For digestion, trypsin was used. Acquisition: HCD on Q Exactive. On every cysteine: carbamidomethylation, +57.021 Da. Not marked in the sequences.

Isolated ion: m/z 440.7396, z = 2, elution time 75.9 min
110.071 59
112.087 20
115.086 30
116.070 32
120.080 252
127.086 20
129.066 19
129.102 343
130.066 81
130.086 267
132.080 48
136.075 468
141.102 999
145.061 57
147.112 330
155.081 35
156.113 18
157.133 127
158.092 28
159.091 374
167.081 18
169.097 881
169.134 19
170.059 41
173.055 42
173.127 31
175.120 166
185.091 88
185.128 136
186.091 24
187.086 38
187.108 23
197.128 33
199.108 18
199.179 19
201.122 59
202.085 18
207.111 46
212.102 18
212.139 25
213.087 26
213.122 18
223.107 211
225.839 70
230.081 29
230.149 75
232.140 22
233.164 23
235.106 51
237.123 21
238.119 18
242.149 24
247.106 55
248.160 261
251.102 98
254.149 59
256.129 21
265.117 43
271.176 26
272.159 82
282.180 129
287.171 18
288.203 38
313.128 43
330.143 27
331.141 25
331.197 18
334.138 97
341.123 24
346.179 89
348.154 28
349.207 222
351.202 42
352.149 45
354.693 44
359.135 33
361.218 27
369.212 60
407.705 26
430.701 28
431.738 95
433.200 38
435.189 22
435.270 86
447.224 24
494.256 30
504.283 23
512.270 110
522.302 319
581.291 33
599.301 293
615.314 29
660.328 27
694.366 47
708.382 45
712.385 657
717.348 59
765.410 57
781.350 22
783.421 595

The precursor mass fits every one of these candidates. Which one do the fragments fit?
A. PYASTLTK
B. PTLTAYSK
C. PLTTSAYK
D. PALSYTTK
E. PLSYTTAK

D, sequence PALSYTTK.

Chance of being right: 99%
Matched peaks: y1-H2O at 129.102; y1-NH3 at 130.086; imm Y at 136.075; a2 at 141.102; y1 at 147.112; AL-CO internal at 157.133; b2 at 169.097; LS-CO internal at 173.127; AL internal at 185.128; LS internal at 201.122; SY-CO internal at 223.107; y2-H2O at 230.149; YT-CO internal at 237.123; YT-H2O internal at 247.106; y2 at 248.160; SY internal at 251.102; ALS-H2O internal at 254.149; YT internal at 265.117; ALS internal at 272.159; b3 at 282.180; y3-H2O at 331.197; SYT-H2O internal at 334.138; y3 at 349.207; b4-H2O at 351.202; SYT internal at 352.149; b4 at 369.212; parent-H2O++ at 431.738; y4-H2O at 494.256; y4 at 512.270; y5-H2O at 581.291; y5 at 599.301; b6-H2O at 615.314; y6 at 712.385; y7-H2O at 765.410; y7 at 783.421